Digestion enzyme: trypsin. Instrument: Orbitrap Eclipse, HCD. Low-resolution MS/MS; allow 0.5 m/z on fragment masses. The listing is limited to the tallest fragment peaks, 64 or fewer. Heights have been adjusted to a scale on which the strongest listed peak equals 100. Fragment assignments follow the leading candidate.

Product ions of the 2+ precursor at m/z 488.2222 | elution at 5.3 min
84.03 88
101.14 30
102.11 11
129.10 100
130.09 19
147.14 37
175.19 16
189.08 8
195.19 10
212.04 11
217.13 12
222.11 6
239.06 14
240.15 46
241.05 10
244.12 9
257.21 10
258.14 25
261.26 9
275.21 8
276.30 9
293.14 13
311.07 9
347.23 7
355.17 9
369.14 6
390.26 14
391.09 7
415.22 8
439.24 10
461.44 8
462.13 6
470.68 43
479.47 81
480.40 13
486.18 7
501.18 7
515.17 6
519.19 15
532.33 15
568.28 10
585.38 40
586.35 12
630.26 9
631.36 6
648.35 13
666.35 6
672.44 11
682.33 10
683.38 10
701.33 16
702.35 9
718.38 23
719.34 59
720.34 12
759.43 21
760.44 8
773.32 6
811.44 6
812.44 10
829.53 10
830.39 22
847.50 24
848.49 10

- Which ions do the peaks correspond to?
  {"y1 +K": 147.14, "y2 +E": 276.30, "y3 +N": 390.26, "y4 +E": 519.19, "y5 +E": 648.35, "y6 +A": 719.34, "y7 +Q": 847.50, "b2 +QQ": 257.21, "y1-H2O": 129.10, "y2-H2O": 258.14, "y4-H2O": 501.18, "y5-H2O": 630.26, "y6-H2O": 701.33, "y7-NH3": 830.39, "b2-H2O": 239.06, "b2-NH3": 240.15, "b3-NH3": 311.07, "b4-H2O": 439.24, "b5-H2O": 568.28, "b6-H2O": 682.33, "b6-NH3": 683.38, "b7-H2O": 811.44, "a1": 101.14, "precursor-H2O²⁺": 479.47, "y6 iso1": 720.34, "y7 iso1": 848.49}

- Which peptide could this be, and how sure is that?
  QQAEENEK, 99%

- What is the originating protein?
  Raftlin (RFTN1, Q14699), residues 472 to 479.

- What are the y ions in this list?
  y1, y2, y3, y4, y5, y6 and y7.

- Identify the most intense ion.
  The ion y1-H2O gives the peak at m/z 129.10; it corresponds to the last residue (K), charge 1+ after loss of water.